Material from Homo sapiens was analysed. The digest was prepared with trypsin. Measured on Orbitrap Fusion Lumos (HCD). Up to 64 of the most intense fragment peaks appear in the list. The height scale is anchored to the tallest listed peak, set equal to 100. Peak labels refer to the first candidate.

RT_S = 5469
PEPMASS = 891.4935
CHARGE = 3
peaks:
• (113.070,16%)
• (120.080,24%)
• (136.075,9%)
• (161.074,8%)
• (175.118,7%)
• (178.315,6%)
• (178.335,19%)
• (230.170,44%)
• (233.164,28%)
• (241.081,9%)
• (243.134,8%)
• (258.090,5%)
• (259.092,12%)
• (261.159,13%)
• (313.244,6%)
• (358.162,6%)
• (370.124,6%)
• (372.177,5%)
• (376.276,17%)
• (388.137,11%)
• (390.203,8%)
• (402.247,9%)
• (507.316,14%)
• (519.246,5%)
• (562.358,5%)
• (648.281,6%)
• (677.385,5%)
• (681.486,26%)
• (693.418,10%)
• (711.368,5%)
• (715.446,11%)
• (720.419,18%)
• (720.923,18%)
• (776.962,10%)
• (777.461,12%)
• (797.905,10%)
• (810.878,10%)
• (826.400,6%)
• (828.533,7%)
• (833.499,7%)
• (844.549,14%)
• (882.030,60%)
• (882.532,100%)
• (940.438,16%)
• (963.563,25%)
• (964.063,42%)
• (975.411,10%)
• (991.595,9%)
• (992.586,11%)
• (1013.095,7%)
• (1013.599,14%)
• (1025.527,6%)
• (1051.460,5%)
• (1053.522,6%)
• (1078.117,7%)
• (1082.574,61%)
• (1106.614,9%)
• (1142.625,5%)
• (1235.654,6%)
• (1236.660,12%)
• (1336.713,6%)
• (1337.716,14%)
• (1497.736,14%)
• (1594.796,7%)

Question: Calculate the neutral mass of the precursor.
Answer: 2671.459 Da [(m/z − 1.00728) × 3].

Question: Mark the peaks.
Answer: y1 +K[TMT6plex] (376.276); y2 +M (507.316); y4 +SV (693.418); y7 +PYE (1082.574); y8++ +K[TMT6plex] (720.419); y9++ +L (776.962); y10++ +L (833.499); y11++ +P (882.030); y12++ +Y (963.563); y13++ +V (1013.095); b2 +FL (261.159); b3 +E (390.203); b4 +E (519.246); b5 +E (648.281); b15-NH3++ (1025.527); a2 (233.164); internal-EEV (358.162); internal-EEE-H2O (370.124); internal-LEE (372.177); internal-EEE (388.137); internal-PLLK[TMT6plex] (681.486); F immonium (120.080); Y immonium (136.075); whole tag (230.170); y8++ iso1 (720.923); y9++ iso1 (777.461); y11++ iso1 (882.532); y12++ iso1 (964.063); y13++ iso1 (1013.599)

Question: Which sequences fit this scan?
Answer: FLEEEVYPLLK[TMT6plex]PYESVMK[TMT6plex] 99%